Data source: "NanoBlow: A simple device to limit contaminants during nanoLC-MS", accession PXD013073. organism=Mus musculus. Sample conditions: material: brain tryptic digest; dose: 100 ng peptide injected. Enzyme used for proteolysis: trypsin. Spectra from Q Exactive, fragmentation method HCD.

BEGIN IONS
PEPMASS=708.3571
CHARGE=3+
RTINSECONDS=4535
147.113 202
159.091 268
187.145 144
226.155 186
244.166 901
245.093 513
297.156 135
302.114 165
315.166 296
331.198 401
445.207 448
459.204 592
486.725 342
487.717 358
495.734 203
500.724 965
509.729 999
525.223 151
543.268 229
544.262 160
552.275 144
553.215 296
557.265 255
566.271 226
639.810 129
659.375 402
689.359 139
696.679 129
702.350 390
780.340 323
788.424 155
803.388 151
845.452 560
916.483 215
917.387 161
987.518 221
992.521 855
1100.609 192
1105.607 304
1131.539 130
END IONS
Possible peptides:
- FN[Ammonia-loss]GGGHINHTIFWTNLSPK (0.70)
Measured neutral mass: 2122.049 Da
Fragment annotation:
y1: 147.11
y2: 244.17
y3: 331.20
y6: 659.38
y7: 845.45
y8: 992.52
y9: 1105.61
b2: 245.09
b3: 302.11
b6: 553.22
b8: 780.34
b9^2: 459.20
b10^2: 509.73
b11: 1131.54
b11^2: 566.27
b12^2: 639.81
y2-18: 226.16
b10-18^2: 500.72
b11-18^2: 557.27
a6: 525.22
precursor-18^3: 702.35
int NLS-18: 297.16
int NLS: 315.17
immonium W: 159.09